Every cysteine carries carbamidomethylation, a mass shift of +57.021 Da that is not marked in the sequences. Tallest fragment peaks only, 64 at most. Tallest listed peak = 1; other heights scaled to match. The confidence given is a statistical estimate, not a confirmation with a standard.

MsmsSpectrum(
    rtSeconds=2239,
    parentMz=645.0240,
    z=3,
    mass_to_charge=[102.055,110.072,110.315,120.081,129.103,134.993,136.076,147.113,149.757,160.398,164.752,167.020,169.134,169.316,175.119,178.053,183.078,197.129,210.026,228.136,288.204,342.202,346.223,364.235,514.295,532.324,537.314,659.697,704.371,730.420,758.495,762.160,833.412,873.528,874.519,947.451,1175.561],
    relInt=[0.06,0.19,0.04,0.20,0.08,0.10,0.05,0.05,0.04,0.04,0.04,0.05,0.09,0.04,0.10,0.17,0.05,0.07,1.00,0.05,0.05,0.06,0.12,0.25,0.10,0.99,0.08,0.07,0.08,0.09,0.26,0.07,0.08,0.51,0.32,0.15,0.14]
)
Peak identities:
| m/z | ion |
|---|---|
| 102.06 | imm. E |
| 110.07 | imm. H |
| 120.08 | imm. F |
| 175.12 | y1+ |
| 228.14 | internal NL |
| 288.20 | y2+ |
| 342.20 | internal LDL |
| 346.22 | b3-H2O+ |
| 364.24 | b3+ |
| 532.32 | y4+ |
| 704.37 | b6+ |
| 758.50 | y6+ |
| 833.41 | b7+ |
| 873.53 | y7+ |
| 947.45 | b8+ |
| 1175.56 | b10+ |
Peptide: HILPQDENLDLIPFLR
ID confidence: 99%
Chemical formula: C89H141N23O25; Calculated monoisotopic mass: 1932.0469 Da; Explained intensity: 56%; Bond coverage: 9 of 15; From protein: Large ribosomal subunit protein mL44 (ACA1_062570, L8GY95); Protein positions: 874-889; Species: Acanthamoeba castellanii; Precursor neutral mass: 1932.050 Da; Order not shown by the fragments: H1-L3, P4-D6, P13-F14

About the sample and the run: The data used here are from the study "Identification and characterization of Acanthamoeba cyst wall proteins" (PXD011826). The sample under study is from Acanthamoeba castellanii str. Neff. Proteomic identification of cyst wall proteins of Acanthamoeba castellanii from purified mature cyst walls. Biological replicates were digested in solution or in gel with trypsin or chymotrypsin and analysed by LC-MS/MS to identify lectin families. Sample conditions: strain: Neff; material: purified mature cyst walls. Proteolysis: trypsin.